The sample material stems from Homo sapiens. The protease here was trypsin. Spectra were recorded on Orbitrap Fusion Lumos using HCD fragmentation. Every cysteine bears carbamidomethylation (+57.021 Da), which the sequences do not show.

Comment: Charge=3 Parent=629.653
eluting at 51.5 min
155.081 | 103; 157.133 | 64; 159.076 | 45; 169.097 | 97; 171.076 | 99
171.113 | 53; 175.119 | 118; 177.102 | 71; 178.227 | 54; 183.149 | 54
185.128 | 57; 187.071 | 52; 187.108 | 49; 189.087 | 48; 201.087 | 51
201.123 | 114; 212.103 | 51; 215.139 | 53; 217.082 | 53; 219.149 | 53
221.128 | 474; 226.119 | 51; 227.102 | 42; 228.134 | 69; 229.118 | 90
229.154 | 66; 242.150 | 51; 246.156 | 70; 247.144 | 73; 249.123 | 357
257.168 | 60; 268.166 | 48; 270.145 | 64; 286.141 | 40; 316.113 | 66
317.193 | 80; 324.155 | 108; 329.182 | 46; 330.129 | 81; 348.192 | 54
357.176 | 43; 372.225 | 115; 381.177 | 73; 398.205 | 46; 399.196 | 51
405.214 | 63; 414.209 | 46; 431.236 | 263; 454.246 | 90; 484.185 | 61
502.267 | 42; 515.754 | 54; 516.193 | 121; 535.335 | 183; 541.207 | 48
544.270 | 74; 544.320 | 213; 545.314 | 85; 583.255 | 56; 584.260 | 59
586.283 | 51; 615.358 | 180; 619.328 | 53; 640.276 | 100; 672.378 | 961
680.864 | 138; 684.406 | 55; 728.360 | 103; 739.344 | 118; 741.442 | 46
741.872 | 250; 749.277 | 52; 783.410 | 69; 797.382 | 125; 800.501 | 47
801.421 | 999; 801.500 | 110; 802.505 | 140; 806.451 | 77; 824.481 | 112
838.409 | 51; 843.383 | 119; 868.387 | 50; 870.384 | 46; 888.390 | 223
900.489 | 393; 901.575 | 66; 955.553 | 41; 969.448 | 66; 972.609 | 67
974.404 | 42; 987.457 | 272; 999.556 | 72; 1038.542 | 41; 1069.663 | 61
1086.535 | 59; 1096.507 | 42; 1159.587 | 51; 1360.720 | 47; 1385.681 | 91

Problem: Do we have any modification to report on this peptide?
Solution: No modifications to list.

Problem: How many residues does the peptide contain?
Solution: Residues: 18.

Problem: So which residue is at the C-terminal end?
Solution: Arginine, i.e. R.

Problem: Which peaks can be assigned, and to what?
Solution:
175.119	y1+ +R
246.156	y2+ +A
317.193	y3+ +A
431.236	y4+ +N
544.320	y5+ +L
615.358	y6+ +A
672.378	y7+ +G
801.421	y8+ +E
900.489	y9+ +V
999.556	y10+ +V
1159.587	y11+ +C
1385.681	y13+ +PE
741.872	y14++ +P
249.123	b2+ +TF
348.192	b3+ +V
405.214	b4+ +G
502.267	b5+ +P
728.360	b7+ +PE
888.390	b8+ +C
987.457	b9+ +V
1086.535	b10+ +V
414.209	y4-NH3+
783.410	y8-H2O+
870.384	b8-H2O+
969.448	b9-H2O+
221.128	a2+
155.081	internal GP
157.133	internal AL-CO
159.076	internal EG-CO
185.128	internal AL
187.071	internal EG
201.123	internal VE-CO
219.149	internal FV-CO
227.102	internal PE
228.134	internal LN
229.118	internal VE
242.150	internal GAL
247.144	internal FV
286.141	internal VEG
324.155	internal PPE
357.176	internal VEGA
381.177	internal GPPE
484.185	internal PPEC
583.255	internal PPECV

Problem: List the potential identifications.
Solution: TFVGPPECVVEGALNAAR
Conf.: 99%

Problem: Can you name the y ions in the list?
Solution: y1, y2, y3, y4, y5, y6, y7, y8, y9, y10, y11, y13 and y14.

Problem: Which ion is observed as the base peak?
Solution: m/z 801.421 is labelled y8+, which refers to the last 8 residues (EGALNAAR), charge 1+.

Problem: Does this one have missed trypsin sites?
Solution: Count: 0.